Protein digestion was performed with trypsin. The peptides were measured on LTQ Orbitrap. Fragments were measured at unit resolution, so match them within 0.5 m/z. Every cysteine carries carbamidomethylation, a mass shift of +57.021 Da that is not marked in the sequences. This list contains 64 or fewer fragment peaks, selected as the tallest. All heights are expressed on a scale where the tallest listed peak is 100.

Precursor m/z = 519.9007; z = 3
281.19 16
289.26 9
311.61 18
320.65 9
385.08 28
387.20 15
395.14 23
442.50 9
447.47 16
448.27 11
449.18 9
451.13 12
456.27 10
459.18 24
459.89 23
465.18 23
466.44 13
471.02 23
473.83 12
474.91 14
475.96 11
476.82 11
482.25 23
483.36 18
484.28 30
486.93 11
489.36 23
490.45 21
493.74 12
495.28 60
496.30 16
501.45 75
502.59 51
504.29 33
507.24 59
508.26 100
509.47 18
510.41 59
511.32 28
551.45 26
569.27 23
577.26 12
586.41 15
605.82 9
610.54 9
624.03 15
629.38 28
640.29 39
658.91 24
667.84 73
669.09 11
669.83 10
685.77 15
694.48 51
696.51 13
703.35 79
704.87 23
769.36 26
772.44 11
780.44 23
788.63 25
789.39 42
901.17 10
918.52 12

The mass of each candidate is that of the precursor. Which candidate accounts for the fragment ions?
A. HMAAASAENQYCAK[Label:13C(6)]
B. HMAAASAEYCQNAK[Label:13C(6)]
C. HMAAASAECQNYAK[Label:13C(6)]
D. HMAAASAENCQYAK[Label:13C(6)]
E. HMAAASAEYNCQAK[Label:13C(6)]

It's C: HMAAASAECQNYAK[Label:13C(6)]. b and y ions matched to peaks: 14 for A, 15 for B, 18 for C, 16 for D and 14 for E.

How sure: confident, 99%
Matched peaks: 387.20 [y_3], 501.45 [y_4], 629.38 [y_5], 789.39 [y_6], 918.52 [y_7], 459.89 [y_7(2+)], 495.28 [y_8(2+)], 482.25 [b_5], 569.27 [b_6], 640.29 [b_7], 320.65 [b_7(2+)], 769.36 [b_8], 586.41 [b_11(2+)], 667.84 [b_12(2+)], 703.35 [b_13(2+)], 484.28 [y_4-17], 694.48 [b_13-18(2+)]